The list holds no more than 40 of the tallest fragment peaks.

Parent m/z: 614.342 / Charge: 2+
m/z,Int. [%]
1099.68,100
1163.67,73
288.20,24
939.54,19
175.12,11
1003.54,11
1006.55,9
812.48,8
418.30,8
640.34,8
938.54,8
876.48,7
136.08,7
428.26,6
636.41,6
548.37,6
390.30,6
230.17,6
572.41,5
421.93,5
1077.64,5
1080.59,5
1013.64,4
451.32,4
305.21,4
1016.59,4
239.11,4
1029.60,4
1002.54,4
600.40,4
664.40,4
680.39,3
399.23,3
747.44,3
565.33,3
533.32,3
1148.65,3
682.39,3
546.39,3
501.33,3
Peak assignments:
| m/z | ion |
|---|---|
| 288.20 | y2 |
| 175.12 | y1 |
| 418.30 | b1 |
| 876.48 | b5-64 |
| 636.41 | a3 |
| 390.30 | a1 |
| 305.21 | intact tag |
| 600.40 | b3-64 |
| 664.40 | b3 |
| 399.23 | y3-18 |
| 747.44 | b4-64 |
| 565.33 | b2 |
| 501.33 | b2-64 |
Best hit: [+304.2071]-LM[+15.9949]VM[+15.9949]EIR
ID confidence: 98%
Could also be: none
Chemical formula: C46[13C]7H95N11[15N]2O15S2; Share of listed intensity explained: 21%; Bond coverage: 5 of 6; Source protein: Proteasome activator complex subunit 1 (Psme1, P97371); Residues: 214-220; Measured neutral mass: 1226.669 Da; Residues the ladder does not order: M4-E5

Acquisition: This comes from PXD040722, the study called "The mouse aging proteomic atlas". Derived from Mus musculus. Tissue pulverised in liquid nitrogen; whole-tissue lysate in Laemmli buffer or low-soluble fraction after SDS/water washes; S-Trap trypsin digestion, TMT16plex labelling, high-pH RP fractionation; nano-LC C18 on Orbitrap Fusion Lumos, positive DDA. The sample: strain: C57BL/6J; genotype: wild type; mixed in run: ages 6, 15, 24 and 30 months. The sample was digested using trypsin. Instrument = Orbitrap Fusion Lumos.